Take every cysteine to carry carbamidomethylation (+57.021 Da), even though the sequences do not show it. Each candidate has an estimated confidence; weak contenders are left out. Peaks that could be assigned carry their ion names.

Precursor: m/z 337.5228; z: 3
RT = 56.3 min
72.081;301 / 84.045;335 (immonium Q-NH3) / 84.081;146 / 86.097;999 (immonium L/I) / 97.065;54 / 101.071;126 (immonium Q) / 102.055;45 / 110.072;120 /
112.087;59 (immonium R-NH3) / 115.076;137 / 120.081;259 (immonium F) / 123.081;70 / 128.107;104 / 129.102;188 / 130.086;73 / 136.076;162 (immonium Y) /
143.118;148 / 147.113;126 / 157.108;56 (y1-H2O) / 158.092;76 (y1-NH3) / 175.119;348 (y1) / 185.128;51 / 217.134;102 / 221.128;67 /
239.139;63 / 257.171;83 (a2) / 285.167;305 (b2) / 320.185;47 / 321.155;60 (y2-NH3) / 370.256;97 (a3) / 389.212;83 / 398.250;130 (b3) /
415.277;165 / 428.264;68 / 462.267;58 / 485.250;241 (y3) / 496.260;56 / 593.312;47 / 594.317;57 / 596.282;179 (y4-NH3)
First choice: RQLQFYR
Match confidence: high, 90%
Modified residues: none; Formula: C46H71N15O11; Monoisotopic mass: 1009.5457 Da; Error: +0.8 ppm; Share of listed intensity explained: 60%; Cleavages seen: 4 of 6; Protein match: Voltage-gated potassium channel subunit beta-2 (Kcnab2, P62482); Protein positions: 34-40; Neutral mass: 1009.547 Da; Order not shown by the fragments: R1-Q2, F5-Y6

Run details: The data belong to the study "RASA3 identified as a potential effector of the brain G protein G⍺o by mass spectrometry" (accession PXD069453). The sample was taken from Mus musculus. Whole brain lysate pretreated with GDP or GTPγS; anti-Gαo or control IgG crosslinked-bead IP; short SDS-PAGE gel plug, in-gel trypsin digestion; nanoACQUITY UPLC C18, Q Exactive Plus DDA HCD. Sample details: material: whole brain lysate immunoprecipitate; treatment: anti-Gαo IP, GDP; dose: 100 µM nucleotide; extract: gel plug in-gel tryptic digest. Proteins were cut into peptides with trypsin. Instrument | Q Exactive Plus.